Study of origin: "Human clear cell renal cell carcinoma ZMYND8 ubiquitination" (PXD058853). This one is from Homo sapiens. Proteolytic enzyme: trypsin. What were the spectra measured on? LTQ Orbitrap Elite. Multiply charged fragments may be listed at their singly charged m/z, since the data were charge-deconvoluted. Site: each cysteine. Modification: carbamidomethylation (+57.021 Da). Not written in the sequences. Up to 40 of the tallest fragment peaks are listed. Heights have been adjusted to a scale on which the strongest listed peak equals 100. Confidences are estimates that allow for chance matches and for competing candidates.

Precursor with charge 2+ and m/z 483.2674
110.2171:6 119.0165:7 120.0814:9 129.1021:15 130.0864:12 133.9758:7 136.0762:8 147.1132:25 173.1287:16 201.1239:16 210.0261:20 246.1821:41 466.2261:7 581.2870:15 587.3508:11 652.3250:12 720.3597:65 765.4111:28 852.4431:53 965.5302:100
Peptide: ISLAPTDVK + a sodium ion in place of a proton (+21.982 Da) (site open)
Match probability: 0.90
Protein match: Ataxin-2-like protein (ATXN2L, Q8WWM7)
Location: 499-507
What each peak is: precursor = 965.53, b7 = 720.36, y8 = 852.44, y2 = 246.18, y7 = 765.41, y1 = 147.11, a2 = 173.13, b2 = 201.12, y5 = 581.29, y1-H2O = 129.10, y6 = 652.33, y1-NH3 = 130.09, y4-H2O = 466.23